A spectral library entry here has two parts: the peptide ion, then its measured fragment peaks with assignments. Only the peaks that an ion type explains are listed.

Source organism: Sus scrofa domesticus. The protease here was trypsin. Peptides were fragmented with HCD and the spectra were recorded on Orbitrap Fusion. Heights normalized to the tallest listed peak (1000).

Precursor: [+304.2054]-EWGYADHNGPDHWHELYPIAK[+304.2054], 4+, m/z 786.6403
110.072|1000 <immonium H>, 136.076|300 <immonium Y>,
159.091|159 <immonium W>, 366.747|102 <y4++>,
434.250|256 <b1>, 451.314|756 <y1>,
522.353|487 <y2>, 635.442|160 <y3>,
669.627|98 <b14+++>, 677.358|118 <b3>,
712.648|126 <b15+++>, 712.982|192 <b15+++ 13C>,
732.489|593 <y4>, 773.838|157 <b11++>,
842.372|197 <b12++>, 895.568|119 <y5>,
1026.478|286 <b6>
Certainty: almost certain, 99%

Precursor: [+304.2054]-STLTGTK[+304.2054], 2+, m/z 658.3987
305.208|592 <intact tag>, 392.239|1000 <b1>,
451.314|857 <y1>, 465.293|189 <a2>,
475.278|460 <b2-H2O>, 493.287|784 <b2>,
552.359|231 <y2>, 578.380|302 <a3>,
588.361|365 <b3-H2O>, 606.373|538 <b3>,
609.383|544 <y3>, 649.395|290 <precursor-H2O++>,
689.407|322 <b4-H2O>, 707.419|375 <b4>,
710.431|569 <y4>, 764.442|240 <b5>,
823.520|272 <y5>, 847.475|217 <b6-H2O>,
865.489|237 <b6>, 924.566|350 <y6>
Certainty: almost certain, 99%